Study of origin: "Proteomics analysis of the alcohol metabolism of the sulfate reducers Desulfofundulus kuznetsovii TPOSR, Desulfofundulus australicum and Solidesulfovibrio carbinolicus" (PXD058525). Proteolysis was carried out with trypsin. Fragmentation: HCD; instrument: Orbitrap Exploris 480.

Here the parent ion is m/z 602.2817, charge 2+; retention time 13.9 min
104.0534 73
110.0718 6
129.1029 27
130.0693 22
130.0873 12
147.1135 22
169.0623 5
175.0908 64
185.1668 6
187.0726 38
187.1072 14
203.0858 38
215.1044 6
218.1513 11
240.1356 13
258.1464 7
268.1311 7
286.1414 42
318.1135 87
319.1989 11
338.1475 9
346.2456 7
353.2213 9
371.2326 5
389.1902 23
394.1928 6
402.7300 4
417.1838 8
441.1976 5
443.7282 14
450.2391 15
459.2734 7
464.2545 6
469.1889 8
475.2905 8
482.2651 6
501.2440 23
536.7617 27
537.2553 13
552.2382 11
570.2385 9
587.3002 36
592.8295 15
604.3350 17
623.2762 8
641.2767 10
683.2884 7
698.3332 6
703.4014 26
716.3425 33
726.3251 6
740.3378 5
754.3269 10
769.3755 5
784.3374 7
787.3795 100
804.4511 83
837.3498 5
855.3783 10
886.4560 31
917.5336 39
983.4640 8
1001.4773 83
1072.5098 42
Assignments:
- 787.3795: y7
- 318.1135: b3
- 1001.4773: y9
- 104.0534: imm. M
- 175.0908: a2
- 286.1414: int. ADV
- 1072.5098: y10
- 203.0858: b2
- 187.0726: int. AD
- 587.3002: y5
- 716.3425: y6
- 886.4560: y8
- 536.7617: y10(2+)
- 129.1029: y1-H2O
- 389.1902: a4
- 501.2440: y9(2+)
- 147.1135: y1
- 450.2391: y4
- 443.7282: y8(2+)
- 187.1072: int. DV-CO
- 130.0873: y1-NH3
- 319.1989: y3
- 218.1513: y2
- 754.3269: b7
- 338.1475: int. AEH
- 983.4640: y9-H2O
- 469.1889: int. AEHM
- 417.1838: b4
- 394.1928: y7(2+)
- 726.3251: a7
- 215.1044: int. DV
- 110.0718: imm. H
- 698.3332: y6-H2O
- 769.3755: y7-H2O
Peptide matches: {"MADVAEHMTAK": "99%"}
Calculated mass: 1202.5424 Da | Cleavages seen: 10 of 10 | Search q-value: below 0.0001 | Source protein: Uncharacterized protein (C3Y92_14270, A0A4P6HMP6)